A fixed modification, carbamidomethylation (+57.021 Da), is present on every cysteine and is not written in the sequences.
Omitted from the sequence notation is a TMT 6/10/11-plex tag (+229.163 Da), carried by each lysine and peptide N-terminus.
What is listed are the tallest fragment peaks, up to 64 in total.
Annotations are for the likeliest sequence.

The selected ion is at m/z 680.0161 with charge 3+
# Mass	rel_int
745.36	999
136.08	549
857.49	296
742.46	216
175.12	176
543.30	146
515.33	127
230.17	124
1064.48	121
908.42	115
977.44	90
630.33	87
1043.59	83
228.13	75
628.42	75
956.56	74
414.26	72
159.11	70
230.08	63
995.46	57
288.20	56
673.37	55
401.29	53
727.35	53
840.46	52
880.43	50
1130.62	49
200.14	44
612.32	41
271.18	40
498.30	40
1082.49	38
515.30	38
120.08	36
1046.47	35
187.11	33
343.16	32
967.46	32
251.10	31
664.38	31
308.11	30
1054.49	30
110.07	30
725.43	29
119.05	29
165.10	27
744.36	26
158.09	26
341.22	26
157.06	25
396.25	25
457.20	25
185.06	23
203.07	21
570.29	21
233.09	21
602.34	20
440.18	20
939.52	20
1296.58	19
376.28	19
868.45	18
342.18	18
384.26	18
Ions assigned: {"136.08": "Imm-Y", "158.09": "y1-NH3", "159.11": "SV-CO internal", "175.12": "y1", "185.06": "SN[+0.9840]-H2O internal", "187.11": "SV internal", "200.14": "NL-CO internal", "203.07": "SN[+0.9840] internal", "228.13": "NL internal", "230.08": "DN internal", "230.17": "tag ion", "233.09": "YS-H2O internal", "251.10": "YS internal", "271.18": "y2-NH3", "288.20": "y2", "341.22": "LNL internal", "342.18": "NLN internal", "343.16": "DNL internal", "384.26": "y3-NH3", "396.25": "b2-H2O", "401.29": "y3", "414.26": "b2", "457.20": "DNLN internal", "498.30": "y4-NH3", "515.30": "a3", "515.33": "y4", "543.30": "b3", "602.34": "a4", "612.32": "b4-H2O", "628.42": "y5", "630.33": "b4", "725.43": "y6-NH3", "727.35": "b5-H2O", "742.46": "y6", "745.36": "b5", "840.46": "y7-NH3", "857.49": "y7", "880.43": "a6", "908.42": "b6", "939.52": "y8-NH3", "956.56": "y8", "967.46": "a7", "977.44": "b7-H2O", "995.46": "b7", "1043.59": "y9", "1054.49": "a8", "1064.48": "b8-H2O", "1082.49": "b8", "1130.62": "y10", "1296.58": "b10"}
Potential peptides:
* PSESN[+0.9840]YSSVDNLNLLR [near certain]
PTMs: deamidation on N5; Chemical formula: C84[13C]4H141N22[15N]O32; Precursor mass error: +2.3 ppm; Bond coverage: 14 of 15; Taxon: Mus musculus; Neutral mass: 2037.026 Da; Residues whose order the peaks leave open: P1-S2

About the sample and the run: The biological material was derived from Mus musculus. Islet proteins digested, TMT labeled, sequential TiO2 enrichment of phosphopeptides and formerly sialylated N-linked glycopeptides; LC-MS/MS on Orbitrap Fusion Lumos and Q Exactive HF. Recorded for this sample: strain: C57BL/6J; material: pancreatic islets.